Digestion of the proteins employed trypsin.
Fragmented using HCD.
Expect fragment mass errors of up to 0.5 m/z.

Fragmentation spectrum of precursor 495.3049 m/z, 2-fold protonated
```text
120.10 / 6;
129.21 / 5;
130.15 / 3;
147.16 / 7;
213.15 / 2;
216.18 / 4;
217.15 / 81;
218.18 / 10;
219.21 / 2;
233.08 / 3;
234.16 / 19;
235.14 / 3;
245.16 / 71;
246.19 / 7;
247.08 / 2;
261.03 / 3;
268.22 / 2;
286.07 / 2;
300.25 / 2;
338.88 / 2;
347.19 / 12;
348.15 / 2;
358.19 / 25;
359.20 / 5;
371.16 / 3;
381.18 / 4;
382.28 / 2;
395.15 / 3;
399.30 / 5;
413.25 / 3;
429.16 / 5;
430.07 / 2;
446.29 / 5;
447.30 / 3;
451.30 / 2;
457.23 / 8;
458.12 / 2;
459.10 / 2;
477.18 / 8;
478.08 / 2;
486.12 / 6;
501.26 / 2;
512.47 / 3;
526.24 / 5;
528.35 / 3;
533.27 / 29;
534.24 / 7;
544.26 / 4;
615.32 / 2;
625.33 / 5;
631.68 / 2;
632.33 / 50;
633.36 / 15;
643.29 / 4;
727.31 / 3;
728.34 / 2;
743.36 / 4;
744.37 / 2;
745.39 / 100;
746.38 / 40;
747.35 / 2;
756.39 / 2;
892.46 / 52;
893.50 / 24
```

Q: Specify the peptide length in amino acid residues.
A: Residues: 9.

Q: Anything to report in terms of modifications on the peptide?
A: None to report.

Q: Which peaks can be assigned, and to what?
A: 147.16: y1+, 234.16: y2+, 347.19: y3+, 446.29: y4+, 533.27: y5+, 632.33: y6+, 745.39: y7+, 892.46: y8+, 245.16: b2+, 358.19: b3+, 457.23: b4+, 544.26: b5+, 643.29: b6+, 756.39: b7+, 216.18: y2-H2O+, 526.24: b5-H2O+, 625.33: b6-H2O+, 217.15: a2+, 120.10: imm F, 359.20: b3+ 13C, 458.12: b4+ 13C, 534.24: y5+ 13C, 633.36: y6+ 13C, 746.38: y7+ 13C, 893.50: y8+ 13C

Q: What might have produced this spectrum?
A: PFLVSVLSK
Match probability: 99%

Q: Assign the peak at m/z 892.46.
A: m/z 892.46 represents y8+, namely the last 8 residues (FLVSVLSK), charge 1+.

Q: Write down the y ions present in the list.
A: y1, y2, y3, y4, y5, y6, y7 and y8.

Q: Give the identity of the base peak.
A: The ion observed at m/z 745.39 is y7+. It represents the last 7 residues (LVSVLSK), charge 1+.